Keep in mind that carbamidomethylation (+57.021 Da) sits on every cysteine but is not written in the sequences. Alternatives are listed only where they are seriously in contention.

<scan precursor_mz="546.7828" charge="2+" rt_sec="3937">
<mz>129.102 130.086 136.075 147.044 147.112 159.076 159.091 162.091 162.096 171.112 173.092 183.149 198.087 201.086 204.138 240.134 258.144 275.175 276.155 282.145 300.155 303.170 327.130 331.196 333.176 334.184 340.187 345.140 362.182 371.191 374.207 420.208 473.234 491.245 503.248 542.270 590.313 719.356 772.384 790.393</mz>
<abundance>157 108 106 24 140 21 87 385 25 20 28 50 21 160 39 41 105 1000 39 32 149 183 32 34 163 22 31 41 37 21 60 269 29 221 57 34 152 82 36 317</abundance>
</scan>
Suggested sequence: (+26.02)-YLAEVASGEK
Match probability: 0.85
Alternatives: none of these (prob. 0.15)
Precursor mass error: +1.1 ppm; Intensity explained: 90%; Cleavages seen: 8 of 9; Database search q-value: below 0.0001; Source protein: 14-3-3 protein eta (YWHAH, Q04917); Location: 133-142; Taxon: Homo sapiens; Order not shown by the fragments: Y1-L2
Peaks accounted for: 147.112 (y1) | 276.155 (y2) | 333.176 (y3) | 420.208 (y4) | 491.245 (y5) | 590.313 (y6) | 719.356 (y7) | 790.393 (y8) | 303.170 (b2) | 374.207 (b3) | 503.248 (b4) | 129.102 (y1-18) | 130.086 (y1-17) | 258.144 (y2-18) | 473.234 (y5-18) | 772.384 (y8-18) | 162.091 (a1) | 275.175 (a2) | 159.076 (int AS) | 171.112 (int VA) | 173.092 (int AE-28) | 201.086 (int AE) | 282.145 (int AEV-18) | 300.155 (int AEV) | 345.140 (int ASGE) | 371.191 (int AEVA) | 136.075 (imm. Y)

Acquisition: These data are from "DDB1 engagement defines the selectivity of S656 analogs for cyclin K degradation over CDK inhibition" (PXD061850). Sample: Homo sapiens. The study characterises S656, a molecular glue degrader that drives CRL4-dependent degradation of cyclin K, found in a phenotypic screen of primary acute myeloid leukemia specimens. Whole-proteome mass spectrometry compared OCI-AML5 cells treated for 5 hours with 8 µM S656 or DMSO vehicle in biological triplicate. Conditions of this sample: strain: OCI-AML5; material: cells. For digestion, trypsin was used. MS2 spectra: HCD, acquired on Q Exactive HF.